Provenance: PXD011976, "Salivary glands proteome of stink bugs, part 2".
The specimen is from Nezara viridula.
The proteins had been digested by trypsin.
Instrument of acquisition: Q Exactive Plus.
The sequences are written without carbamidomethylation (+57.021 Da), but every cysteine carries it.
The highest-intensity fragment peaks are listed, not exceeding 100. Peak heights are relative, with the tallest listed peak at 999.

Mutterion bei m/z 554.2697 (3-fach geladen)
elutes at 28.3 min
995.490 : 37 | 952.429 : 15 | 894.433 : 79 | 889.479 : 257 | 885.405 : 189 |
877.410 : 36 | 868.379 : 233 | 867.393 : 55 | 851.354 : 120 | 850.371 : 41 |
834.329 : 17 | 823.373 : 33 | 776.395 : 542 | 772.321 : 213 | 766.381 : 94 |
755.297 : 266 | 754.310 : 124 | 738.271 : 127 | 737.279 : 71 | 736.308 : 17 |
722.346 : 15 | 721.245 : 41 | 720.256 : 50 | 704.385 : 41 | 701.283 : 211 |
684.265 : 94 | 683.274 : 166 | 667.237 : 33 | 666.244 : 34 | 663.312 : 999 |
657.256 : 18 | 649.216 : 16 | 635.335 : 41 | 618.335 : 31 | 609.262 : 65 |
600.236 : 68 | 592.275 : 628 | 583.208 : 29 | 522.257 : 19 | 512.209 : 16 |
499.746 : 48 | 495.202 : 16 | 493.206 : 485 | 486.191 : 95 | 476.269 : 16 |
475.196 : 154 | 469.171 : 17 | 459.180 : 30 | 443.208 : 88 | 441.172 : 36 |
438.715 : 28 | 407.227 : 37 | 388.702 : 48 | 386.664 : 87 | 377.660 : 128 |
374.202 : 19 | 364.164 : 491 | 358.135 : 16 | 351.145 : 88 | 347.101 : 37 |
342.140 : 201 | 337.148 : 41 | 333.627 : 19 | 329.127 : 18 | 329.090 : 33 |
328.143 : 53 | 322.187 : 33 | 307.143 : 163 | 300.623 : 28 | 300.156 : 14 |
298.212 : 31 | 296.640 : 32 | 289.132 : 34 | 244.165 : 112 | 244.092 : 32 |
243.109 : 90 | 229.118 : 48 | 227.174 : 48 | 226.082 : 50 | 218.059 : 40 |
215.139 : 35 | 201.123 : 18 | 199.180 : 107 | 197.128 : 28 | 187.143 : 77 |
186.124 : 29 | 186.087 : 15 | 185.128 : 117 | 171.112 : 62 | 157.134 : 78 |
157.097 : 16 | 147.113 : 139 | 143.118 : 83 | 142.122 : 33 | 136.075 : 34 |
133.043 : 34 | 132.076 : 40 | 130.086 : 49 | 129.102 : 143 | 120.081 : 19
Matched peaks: 147.11 = y1, 307.14 = y2, 364.16 = y3, 493.21 = y4, 592.28 = y5, 296.64 = y5²⁺, 663.31 = y6, 776.40 = y7, 388.70 = y7²⁺, 889.48 = y8, 243.11 = b2, 486.19 = b4, 600.24 = b5, 701.28 = b6, 772.32 = b7, 885.41 = b8, 129.10 = y1-H2O, 130.09 = y1-NH3, 289.13 = y2-H2O, 475.20 = y4-H2O, 226.08 = b2-NH3, 469.17 = b4-NH3, 583.21 = b5-NH3, 683.27 = b6-H2O, 754.31 = b7-H2O, 755.30 = b7-NH3, 867.39 = b8-H2O, 868.38 = b8-NH3, 143.12 = internal AV-CO, 157.13 = internal AL-CO, 171.11 = internal AV, 185.13 = internal AL, 199.18 = internal LL-CO, 201.12 = internal VE-CO, 218.06 = internal GC, 227.17 = internal LL, 229.12 = internal VE, 244.09 = internal NE, 298.21 = internal ALL, 300.16 = internal AVE, 329.09 = internal EGC-H2O, 347.10 = internal EGC, 358.14 = internal NEN, 459.18 = internal NENT, 133.04 = imm C(cam)
Possible identities:
1. NQNENTALLAVEGCK: 99%
Modifications: only the fixed ones
Chemical formula: C67H113N21O26S
Explained intensity: 72%
Bond coverage: 12 of 14